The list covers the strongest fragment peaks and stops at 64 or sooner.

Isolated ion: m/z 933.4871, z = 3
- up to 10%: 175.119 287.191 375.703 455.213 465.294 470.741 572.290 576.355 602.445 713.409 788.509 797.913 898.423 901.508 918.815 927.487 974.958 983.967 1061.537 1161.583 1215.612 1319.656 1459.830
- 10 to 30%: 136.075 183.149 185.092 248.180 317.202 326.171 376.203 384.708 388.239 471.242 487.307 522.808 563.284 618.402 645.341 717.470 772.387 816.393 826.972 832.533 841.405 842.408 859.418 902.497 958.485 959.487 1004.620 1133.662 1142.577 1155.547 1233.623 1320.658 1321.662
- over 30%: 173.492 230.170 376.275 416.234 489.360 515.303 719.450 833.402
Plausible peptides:
#1 (tmt)-GEVPC(cam)SVTTASPLDEATLTELK(tmt) with a sodium ion in place of a proton (+21.982 Da) (unlocalised) - fairly confident, 90%
Observed mass: 2797.439 Da
Peak identities: 185.092 int(SP); 230.170 whole tag; 287.191 b1; 326.171 int(EVP); 376.275 y1; 388.239 a2; 416.234 b2; 487.307 a3; 489.360 y2; 515.303 b3; 618.402 y3; 719.450 y4; 772.387 b5; 832.533 y5; 841.405 b6-H2O; 859.418 b6; 927.487 parent-H2O+++; 958.485 b7; 959.487 b7 isotope; 1004.620 y7; 1133.662 y8; 1142.577 y19++

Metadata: Sample: Sus scrofa domesticus. The sample: strain: Large White; material: myocardial tissue. The digesting enzyme was trypsin. MS instrument: Orbitrap Fusion | fragmentation: HCD.